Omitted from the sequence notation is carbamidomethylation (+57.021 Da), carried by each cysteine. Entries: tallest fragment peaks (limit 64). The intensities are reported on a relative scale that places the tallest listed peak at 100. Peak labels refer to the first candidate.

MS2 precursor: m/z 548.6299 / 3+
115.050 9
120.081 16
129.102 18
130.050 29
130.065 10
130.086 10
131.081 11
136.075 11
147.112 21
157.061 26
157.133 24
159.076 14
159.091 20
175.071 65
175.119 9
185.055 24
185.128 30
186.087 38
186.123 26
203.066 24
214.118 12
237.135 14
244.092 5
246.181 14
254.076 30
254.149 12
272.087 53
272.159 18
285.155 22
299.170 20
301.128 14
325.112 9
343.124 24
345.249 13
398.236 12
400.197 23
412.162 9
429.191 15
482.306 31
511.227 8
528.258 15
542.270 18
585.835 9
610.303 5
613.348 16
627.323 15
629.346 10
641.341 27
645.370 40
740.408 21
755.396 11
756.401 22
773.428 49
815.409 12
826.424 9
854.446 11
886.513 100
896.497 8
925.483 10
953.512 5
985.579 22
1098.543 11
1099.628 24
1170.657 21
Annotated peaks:
mz,ion
147.112,y1 +K
246.181,y2 +V
345.249,y3 +V
482.306,y4 +H
645.370,y5 +Y
773.428,y6 +Q
886.513,y7 +L
985.579,y8 +V
1099.628,y9 +N
1170.657,y10 +A
585.835,y10^2+
203.066,b2 +DS
129.102,y1-H2O
130.086,y1-NH3
756.401,y6-NH3
185.055,b2-H2O
272.087,b3-H2O
343.124,b4-H2O
175.071,a2
131.081,internal-SA-CO
157.133,internal-AL-CO
159.076,internal-SA
185.128,internal-AL
186.087,internal-AN
186.123,internal-NV-CO
214.118,internal-NV
237.135,internal-HV
254.149,internal-SAL-H2O
272.159,internal-SAL
285.155,internal-ANV
299.170,internal-LAN
301.128,internal-YH
398.236,internal-LANV
400.197,internal-YHV
528.258,internal-QYHV
542.270,internal-LQYH
136.075,immonium Y
Assignment: DSSALANVLQYHVVK (near certain)
PTMs: none
Molecular formula: C73H118N20O23
Monoisotopic mass: 1642.8679 Da
Precursor error: +0.0 ppm
Intensity explained: 72%
Bond coverage: 11 of 14
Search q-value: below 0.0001
Precursor neutral mass: 1642.868 Da
Stretches of unproven order: D1-S2, S3-L5

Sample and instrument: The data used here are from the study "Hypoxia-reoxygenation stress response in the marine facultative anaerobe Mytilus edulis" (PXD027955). Sample: Mytilus edulis. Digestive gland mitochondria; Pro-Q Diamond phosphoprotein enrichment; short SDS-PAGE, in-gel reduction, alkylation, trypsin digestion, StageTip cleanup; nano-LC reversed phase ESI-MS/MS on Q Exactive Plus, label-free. Experimental condition: material: digestive gland mitochondria; extract: phosphoprotein enrichment; treatment: hypoxia-reoxygenation (10 min anoxia, 15 min reoxygenation). Digested with trypsin.